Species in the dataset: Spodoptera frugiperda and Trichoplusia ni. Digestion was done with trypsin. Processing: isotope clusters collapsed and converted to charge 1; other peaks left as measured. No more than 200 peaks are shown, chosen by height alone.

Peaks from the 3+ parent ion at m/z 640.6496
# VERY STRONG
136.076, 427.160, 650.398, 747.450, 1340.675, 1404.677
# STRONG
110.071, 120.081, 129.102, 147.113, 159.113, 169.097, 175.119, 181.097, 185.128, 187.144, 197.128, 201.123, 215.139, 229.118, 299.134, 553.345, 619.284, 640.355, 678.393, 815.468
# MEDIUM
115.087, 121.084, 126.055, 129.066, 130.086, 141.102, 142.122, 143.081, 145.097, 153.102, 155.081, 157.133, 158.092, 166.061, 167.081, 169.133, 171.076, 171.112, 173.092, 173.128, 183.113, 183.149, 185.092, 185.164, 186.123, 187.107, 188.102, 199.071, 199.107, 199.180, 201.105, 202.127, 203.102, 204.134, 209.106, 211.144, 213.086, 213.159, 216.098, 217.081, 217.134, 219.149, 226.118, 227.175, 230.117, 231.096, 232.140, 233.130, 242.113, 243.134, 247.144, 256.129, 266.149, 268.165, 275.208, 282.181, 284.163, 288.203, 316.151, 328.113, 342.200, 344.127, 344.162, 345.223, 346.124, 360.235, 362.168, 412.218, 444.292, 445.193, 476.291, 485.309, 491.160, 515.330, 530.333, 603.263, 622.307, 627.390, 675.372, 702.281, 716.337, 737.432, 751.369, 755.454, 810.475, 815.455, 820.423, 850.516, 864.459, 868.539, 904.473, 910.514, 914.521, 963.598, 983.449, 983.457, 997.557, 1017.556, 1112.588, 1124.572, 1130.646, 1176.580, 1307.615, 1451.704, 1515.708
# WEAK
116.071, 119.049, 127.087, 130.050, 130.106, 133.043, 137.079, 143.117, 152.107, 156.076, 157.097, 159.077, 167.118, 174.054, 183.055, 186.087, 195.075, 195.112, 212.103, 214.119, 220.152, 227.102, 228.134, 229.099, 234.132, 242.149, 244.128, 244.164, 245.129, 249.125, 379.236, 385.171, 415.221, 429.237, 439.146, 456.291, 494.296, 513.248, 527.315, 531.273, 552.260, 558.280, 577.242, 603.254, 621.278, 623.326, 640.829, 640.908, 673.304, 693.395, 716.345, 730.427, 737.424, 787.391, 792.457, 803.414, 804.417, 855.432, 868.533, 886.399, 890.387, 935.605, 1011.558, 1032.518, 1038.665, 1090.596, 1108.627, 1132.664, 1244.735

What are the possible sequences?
{"ITATEPMDM[Oxidation]VHYAVIGR": "98%"}

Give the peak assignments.
136.076	immonium Y
1404.677	y12
1340.675	y12-CH4SO
187.144	a2
197.128	b2-H2O
110.071	immonium H
175.119	y1
215.139	b2
678.393	y6
1112.588	y10-CH4SO
515.330	y5
1176.580	y10
232.140	y2
268.165	b3-H2O
345.223	y3
914.521	y8
1307.615	y11
344.127	PMD internal
997.557	y9-CH4SO
444.292	y4
815.455	y7
1515.708	y13-H2O
491.160	PMDM[Oxidation] internal
158.092	y1-NH3
137.079	immonium Y M+1

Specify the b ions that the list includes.
b2.

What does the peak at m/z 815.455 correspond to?
Ion: y7. m/z: 815.455. Corresponds to the last 7 residues (HYAVIGR), charge 1+.

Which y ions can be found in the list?
y1, y2, y3, y4, y5, y6, y7, y8, y10, y11 and y12.